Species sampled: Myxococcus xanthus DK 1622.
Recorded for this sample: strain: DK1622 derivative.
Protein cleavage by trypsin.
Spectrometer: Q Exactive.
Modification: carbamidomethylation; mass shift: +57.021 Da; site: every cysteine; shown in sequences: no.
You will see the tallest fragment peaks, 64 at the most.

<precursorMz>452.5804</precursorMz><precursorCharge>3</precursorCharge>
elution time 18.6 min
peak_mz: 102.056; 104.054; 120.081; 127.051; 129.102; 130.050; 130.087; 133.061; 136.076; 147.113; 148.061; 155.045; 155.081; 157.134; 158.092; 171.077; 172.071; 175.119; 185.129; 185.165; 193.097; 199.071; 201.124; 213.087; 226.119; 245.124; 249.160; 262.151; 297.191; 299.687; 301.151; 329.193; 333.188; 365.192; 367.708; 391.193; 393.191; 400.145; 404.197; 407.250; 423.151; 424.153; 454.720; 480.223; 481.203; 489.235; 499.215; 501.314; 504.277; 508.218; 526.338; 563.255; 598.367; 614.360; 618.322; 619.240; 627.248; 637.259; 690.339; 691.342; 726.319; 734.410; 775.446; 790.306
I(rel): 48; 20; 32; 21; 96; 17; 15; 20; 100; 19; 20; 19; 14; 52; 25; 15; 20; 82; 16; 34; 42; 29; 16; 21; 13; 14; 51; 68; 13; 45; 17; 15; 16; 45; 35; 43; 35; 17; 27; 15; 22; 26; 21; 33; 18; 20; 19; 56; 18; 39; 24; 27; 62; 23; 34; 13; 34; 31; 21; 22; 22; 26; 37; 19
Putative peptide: ALKVNPDNLESR (99%)
Modifications: none; Calculated monoisotopic mass: 1354.7205 Da; Error: -0.8 ppm; Matched intensity: 23%; Bond coverage: 7 of 11; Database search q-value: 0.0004; Observed mass: 1354.719 Da; Residues whose order the peaks leave open: A1-L2, K3-N5, P6-D7
Peak assignments:
| m/z | ion |
|---|---|
| 102.06 | imm E |
| 157.13 | a2 |
| 158.09 | y1-NH3 |
| 175.12 | y1 |
| 185.13 | b2 |
| 245.12 | y2-NH3 |
| 262.15 | y2 |
| 301.15 | y5-NH3++ |
| 391.19 | y3 |
| 504.28 | y4 |
| 526.34 | b5 |
| 618.32 | y5 |